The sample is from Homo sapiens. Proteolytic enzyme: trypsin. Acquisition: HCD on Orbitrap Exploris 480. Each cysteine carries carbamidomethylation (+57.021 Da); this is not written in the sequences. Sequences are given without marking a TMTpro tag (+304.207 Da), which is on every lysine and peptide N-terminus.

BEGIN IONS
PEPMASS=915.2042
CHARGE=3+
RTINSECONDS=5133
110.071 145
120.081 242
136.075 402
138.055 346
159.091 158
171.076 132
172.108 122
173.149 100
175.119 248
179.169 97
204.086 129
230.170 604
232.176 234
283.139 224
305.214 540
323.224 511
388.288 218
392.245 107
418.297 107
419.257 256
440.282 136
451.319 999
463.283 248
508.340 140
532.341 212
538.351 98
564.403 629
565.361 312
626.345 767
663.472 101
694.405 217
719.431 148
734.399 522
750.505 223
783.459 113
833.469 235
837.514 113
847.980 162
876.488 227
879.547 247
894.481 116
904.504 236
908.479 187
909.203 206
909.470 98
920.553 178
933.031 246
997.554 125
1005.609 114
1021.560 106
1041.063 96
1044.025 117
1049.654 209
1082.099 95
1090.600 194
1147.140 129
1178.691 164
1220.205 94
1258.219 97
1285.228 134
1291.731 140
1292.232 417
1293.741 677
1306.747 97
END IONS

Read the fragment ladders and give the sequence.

Neutral precursor mass: 2742.591 Da, from m/z 915.2042 at charge 3+.

Reading from the C-terminal end, the y series starts at water plus a proton (19.018):
y1 451.319: +432.301 = K(+304.21)
y2 564.403: +113.084 = L/I
y3 663.472: +99.069 = V
y4 750.505: +87.033 = S
y5 879.547: +129.042 = E
y7 1049.654: +170.107 = a mass that would fit A + V, or G + L/I
y8 1178.691: +129.037 = E
y9 1306.747: +128.056 = Q
Beyond the last y ion, up to the whole peptide (MH+): 1436.85 = a stretch that the mass alone does not identify

Beginning at a proton (1.007), read the b ions from the N-terminus:
b1 419.257: +418.250 = N with the terminal +304.21
b2 532.341: +113.084 = L/I
b4 734.399: +202.058 = a mass that would fit A + M, or D + S
b5 833.469: +99.070 = V
b6 904.504: +71.035 = A

b 904.504 plus y 1306.747 differs from the neutral mass plus two protons by 533.35 = a mass that would fit K(+304.21) + T

Together the steps give NL{202.058}VA{533.35}QE{170.107}ESVLK, with each open stretch written as its mass. I and L are not distinguished.

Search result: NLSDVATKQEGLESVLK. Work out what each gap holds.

202.058 Da is SD, whose residues add up to 202.059.
533.35 Da is TK[TMTpro], whose residues add up to 533.350.
170.107 Da is GL, whose residues add up to 170.106.
Whole peptide: calculated 2742.595 Da, measured 2742.591.

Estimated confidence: 99%
Assignments:
* 451.319 = y1
* 564.403 = y2
* 663.472 = y3
* 750.505 = y4
* 879.547 = y5
* 1049.654 = y7
* 1178.691 = y8
* 1306.747 = y9
* 920.553 = y11^2
* 1005.609 = y13^2
* 419.257 = b1
* 532.341 = b2
* 734.399 = b4
* 833.469 = b5
* 904.504 = b6
* 719.431 = b8^2
* 783.459 = b9^2
* 847.980 = b10^2
* 876.488 = b11^2
* 933.031 = b12^2
* 997.554 = b13^2
* 1041.063 = b14^2
* 1090.600 = b15^2
* 1147.140 = b16^2
* 1082.099 = b15-17^2
* 909.203 = precursor-18^3
* 305.214 = whole tag